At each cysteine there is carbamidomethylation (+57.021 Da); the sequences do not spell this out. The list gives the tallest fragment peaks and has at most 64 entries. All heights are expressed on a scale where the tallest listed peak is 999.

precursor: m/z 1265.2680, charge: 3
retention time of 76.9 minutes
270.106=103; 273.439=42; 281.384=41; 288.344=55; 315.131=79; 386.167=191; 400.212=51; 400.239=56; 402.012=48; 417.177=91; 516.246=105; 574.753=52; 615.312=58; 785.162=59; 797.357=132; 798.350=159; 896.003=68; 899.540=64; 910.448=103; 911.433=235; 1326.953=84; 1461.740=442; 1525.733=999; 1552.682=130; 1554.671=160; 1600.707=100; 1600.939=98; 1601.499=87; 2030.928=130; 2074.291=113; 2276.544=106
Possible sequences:
- DLGCTHILATNACGSLQEDLVPGDFVVLNQFM(ox)DK | low, 60%
Marked peaks: 798.350 y6 | 911.433 y7 | 1525.733 y13 | 797.357 b7 | 910.448 b8 | 1461.740 y13-64 | 1554.671 b15-17 | 417.177 PGDF internal | 516.246 PGDFV internal | 615.312 PGDFVV internal

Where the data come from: Species of origin: Schistosoma mansoni. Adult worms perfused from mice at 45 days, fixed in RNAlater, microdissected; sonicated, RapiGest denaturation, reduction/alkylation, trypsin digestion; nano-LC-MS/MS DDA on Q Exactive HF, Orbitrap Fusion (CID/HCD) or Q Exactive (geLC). Sample details: material: esophageal fragment; time: adult, 45 days after mouse infection. The digestion used trypsin.